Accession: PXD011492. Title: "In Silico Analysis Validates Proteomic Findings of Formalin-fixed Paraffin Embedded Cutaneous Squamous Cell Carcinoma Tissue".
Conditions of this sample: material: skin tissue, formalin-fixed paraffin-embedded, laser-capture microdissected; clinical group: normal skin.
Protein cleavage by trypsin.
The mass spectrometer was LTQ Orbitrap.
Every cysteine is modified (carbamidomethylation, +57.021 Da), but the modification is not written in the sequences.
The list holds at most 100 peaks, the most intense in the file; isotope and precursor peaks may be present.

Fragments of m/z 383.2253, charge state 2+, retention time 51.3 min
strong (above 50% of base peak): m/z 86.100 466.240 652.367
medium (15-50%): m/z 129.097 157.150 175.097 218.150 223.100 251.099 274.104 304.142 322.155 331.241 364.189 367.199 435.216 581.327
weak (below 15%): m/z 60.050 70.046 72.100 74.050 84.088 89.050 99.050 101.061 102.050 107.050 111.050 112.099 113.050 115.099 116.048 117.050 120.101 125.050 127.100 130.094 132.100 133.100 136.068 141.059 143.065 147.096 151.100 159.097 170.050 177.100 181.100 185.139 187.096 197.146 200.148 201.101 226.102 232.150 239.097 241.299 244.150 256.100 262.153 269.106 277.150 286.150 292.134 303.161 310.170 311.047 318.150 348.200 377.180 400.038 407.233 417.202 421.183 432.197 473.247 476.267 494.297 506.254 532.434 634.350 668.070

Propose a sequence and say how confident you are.
LYSALAK [85%]

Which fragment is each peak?
218.150 = y2; 277.150 = b2; 364.189 = b3; 435.216 = b4; 634.350 = y6-H2O; 652.367 = y6